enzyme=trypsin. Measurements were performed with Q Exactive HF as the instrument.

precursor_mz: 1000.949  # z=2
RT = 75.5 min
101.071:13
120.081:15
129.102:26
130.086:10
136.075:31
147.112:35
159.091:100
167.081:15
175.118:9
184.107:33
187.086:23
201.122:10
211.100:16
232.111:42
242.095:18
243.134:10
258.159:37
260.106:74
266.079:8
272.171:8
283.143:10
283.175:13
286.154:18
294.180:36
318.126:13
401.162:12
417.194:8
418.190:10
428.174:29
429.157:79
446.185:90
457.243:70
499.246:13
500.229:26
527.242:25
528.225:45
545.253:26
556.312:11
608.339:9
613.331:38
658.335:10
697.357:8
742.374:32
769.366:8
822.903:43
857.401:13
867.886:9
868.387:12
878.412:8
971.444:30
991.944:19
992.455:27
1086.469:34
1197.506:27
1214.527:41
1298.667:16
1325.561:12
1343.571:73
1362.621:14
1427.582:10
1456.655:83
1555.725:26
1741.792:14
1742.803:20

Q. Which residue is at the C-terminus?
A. The residue is lysine (K).

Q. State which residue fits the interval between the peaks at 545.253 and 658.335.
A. The peaks are 113.082 apart, matching leucine or isoleucine (L/I) with residue mass 113.084.

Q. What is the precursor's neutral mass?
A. First m/z − 1.00728, then × 2: 1999.883 Da.

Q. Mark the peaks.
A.
m/z 159.091: immonium W
m/z 446.185: b3
m/z 1456.655: y12
m/z 429.157: b3-NH3
m/z 260.106: b2
m/z 1343.571: y11
m/z 457.243: y3
m/z 528.225: b4-NH3
m/z 232.111: a2
m/z 1214.527: y10
m/z 613.331: y5
m/z 258.159: WV-CO internal
m/z 294.180: y2
m/z 147.112: y1
m/z 1086.469: y9
m/z 742.374: y6
m/z 136.075: immonium Y
m/z 971.444: y8
m/z 428.174: b3-H2O
m/z 1197.506: y10-NH3
m/z 545.253: b4
m/z 129.102: y1-H2O
m/z 1555.725: y13
m/z 527.242: b4-H2O
m/z 1742.803: y14 iso1
m/z 991.944: precursor-H2O++
m/z 286.154: WV internal
m/z 242.095: b2-H2O
m/z 120.081: immonium F
m/z 1741.792: y14
m/z 318.126: MW internal
m/z 101.071: a1
m/z 857.401: y7
m/z 1325.561: y11-H2O
m/z 556.312: y4
m/z 418.190: a3
m/z 243.134: LE internal
m/z 130.086: y1-NH3
m/z 658.335: b5
m/z 1427.582: b12-H2O
m/z 417.194: MWV internal
m/z 769.366: b6-H2O

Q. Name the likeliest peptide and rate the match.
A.
* QMWVLEQDNDEGVYFK: 0.90

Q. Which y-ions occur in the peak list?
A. y1, y2, y3, y4, y5, y6, y7, y8, y9, y10, y11, y12, y13 and y14.